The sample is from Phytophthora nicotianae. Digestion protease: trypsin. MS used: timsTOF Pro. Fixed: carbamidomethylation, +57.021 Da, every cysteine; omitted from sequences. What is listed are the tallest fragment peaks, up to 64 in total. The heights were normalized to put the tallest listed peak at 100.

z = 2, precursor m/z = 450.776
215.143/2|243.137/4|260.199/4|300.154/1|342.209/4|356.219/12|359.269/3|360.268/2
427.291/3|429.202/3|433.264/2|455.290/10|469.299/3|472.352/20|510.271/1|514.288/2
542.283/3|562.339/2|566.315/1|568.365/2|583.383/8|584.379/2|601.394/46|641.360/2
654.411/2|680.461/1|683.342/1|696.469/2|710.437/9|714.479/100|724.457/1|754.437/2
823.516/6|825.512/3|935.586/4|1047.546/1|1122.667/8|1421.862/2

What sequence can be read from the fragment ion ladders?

Neutral precursor mass: 899.537 Da, from m/z 450.776 at charge 2+.

The y series goes from the C-terminus, and its starting value is water plus a proton (19.018):
y2 260.199: +241.181 = perhaps K + L/I (order unknown)
y3 359.269: +99.070 = V
y4 472.352: +113.083 = L/I
y5 601.394: +129.042 = E
y6 714.479: +113.085 = L/I
Between the last y ion and the whole peptide (MH+): 186.07 = perhaps W, or A + D, or E + G (order unknown)

b fragments, read from the N-terminus, starting with one proton (1.007):
b? 300.154: +299.147 = perhaps L/I + W (order unknown)
b? 429.202: +129.048 = E
b? 542.283: +113.081 = L/I
b? 641.360: +99.077 = V
b? 754.437: +113.077 = L/I
From the last b ion to the whole peptide (MH+ - H2O): 128.10 = K

Partial sequence: [gap 186.07]LELVLK. L is written for L/I.

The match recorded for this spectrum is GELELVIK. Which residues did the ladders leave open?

The gap of 186.07 is GE, calculated 186.064.
Its calculated mass is 899.533 Da, and the precursor gives 899.537.

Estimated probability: 99%
Peak labels: 714.479 (y6); 601.394 (y5); 472.352 (y4); 356.219 (int LEL); 455.290 (int LELV); 583.383 (y5-H2O); 243.137 (int EL); 260.199 (y2); 429.202 (b4); 359.269 (y3); 542.283 (b5); 825.512 (y7-H2O); 514.288 (a5); 696.469 (y6-H2O); 641.360 (b6); 754.437 (b7); 300.154 (b3)